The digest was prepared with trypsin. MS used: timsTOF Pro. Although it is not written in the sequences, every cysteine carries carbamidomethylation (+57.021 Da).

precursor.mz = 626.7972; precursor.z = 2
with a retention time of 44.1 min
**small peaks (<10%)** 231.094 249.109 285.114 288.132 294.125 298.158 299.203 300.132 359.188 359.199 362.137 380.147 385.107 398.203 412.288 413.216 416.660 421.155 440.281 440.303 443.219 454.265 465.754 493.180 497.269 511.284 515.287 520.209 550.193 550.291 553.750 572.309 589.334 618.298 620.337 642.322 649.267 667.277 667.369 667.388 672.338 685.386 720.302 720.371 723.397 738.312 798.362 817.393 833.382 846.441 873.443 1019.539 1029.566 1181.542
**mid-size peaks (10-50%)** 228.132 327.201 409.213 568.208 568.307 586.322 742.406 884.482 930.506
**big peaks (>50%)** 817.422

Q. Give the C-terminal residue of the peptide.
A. Glutamate (E)

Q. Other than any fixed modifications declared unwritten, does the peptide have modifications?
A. No modifications to list.

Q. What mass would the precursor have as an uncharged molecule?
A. 1251.580 Da, found by subtracting 1.00728 from the m/z and multiplying the difference by 2.

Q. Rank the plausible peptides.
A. AGVSSLAVGMMTE
How sure: confident, 99%

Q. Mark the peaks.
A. [(249.109, "y2"), (380.147, "y3"), (568.208, "y5"), (667.277, "y6"), (738.312, "y7"), (1181.542, "y12"), (228.132, "b3"), (515.287, "b6"), (586.322, "b7"), (685.386, "b8"), (742.406, "b9"), (873.443, "b10"), (231.094, "y2-H2O"), (362.137, "y3-H2O"), (493.180, "y4-H2O"), (550.193, "y5-H2O"), (649.267, "y6-H2O"), (720.302, "y7-H2O"), (833.382, "y8-H2O"), (497.269, "b6-H2O"), (568.307, "b7-H2O"), (667.369, "b8-H2O"), (359.188, "internal-SSLA"), (421.155, "internal-GMMT")]

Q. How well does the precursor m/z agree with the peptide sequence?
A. -3.2 ppm, based on a calculated m/z of 626.7992.

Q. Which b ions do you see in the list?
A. b3, b6, b7, b8, b9 and b10.

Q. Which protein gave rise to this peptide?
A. M16 family peptidase (CCNA_02661, A0A0H3CB39), residues 543 to 555.

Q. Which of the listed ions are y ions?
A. y2, y3, y5, y6, y7 and y12.